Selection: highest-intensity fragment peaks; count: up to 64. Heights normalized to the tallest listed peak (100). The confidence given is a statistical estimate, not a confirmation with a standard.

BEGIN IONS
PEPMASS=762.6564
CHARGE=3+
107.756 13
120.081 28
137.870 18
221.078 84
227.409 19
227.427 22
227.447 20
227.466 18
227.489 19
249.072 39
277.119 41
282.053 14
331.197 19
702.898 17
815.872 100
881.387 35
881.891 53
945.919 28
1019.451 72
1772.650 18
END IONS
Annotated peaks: imm F = 120.081 | a2 = 221.078 | b2 = 249.072 | internal FE = 277.119 | y3 = 331.197 | y14++ = 815.872 | y15++ = 881.387 | y15++ M+1 = 881.891 | y16++ = 945.919 | y17++ = 1019.451
Possible peptides:
1. C(+45.99)VFEMPNENDKLNDMEPSK: probable, 90%
Chemical formula: C94H148N24O34S4
Calculated mass: 2284.9473 Da
Matched intensity: 74%
Cleavages seen: 5 of 18
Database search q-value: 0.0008
Organism: Homo sapiens
Neutral mass: 2284.947 Da
Order not shown by the fragments: C1-V2, P6-E16, P17-K19

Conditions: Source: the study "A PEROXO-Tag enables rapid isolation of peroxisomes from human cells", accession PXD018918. The sample is from Homo sapiens. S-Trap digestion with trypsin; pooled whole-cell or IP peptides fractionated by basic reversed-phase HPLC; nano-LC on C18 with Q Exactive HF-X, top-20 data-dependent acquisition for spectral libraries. Conditions of this sample: strain: HEK293T; material: whole-cell lysate; extract: none (whole-cell digest); pool: Control-PEROXO and HA-PEROXO cells combined, high pH fractionated. The digesting enzyme was trypsin. The data come from Q Exactive HF-X.